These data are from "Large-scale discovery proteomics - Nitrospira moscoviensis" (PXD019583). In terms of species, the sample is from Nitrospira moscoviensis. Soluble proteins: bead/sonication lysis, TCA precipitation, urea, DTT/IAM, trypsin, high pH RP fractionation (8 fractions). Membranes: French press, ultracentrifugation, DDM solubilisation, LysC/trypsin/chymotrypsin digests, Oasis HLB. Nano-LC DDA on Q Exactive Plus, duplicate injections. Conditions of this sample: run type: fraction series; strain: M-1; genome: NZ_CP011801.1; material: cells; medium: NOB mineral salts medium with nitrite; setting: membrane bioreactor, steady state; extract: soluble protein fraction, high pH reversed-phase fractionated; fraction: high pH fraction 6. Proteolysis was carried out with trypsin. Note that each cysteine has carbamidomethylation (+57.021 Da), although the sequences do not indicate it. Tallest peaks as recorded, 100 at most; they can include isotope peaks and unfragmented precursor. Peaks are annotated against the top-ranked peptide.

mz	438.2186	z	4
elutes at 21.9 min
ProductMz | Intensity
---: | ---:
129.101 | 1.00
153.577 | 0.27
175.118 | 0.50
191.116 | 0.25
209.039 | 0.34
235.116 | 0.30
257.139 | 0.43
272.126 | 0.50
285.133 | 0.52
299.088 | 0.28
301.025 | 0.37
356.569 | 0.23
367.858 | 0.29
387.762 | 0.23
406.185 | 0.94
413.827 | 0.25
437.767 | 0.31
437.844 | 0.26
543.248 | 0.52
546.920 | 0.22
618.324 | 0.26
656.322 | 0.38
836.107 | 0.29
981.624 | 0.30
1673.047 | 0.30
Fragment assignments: 175.118 y1, 406.185 y3, 543.248 y4, 272.126 y4^2, 656.322 y5, 257.139 y6^3, 285.133 b2
Ranking:
1. HFGGKDHTTIIHACR - high
Modified residues: only the fixed ones
Monoisotopic mass: 1748.8529 Da
Explained intensity: 40%
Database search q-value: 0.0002
From protein: Chromosomal replication initiator protein DnaA (dnaA, A0A0K2G696)
Protein's organism: Nitrospira moscoviensis
Precursor neutral mass: 1748.845 Da
Order not shown by the fragments: H1-F2, G3-T9, A13-C14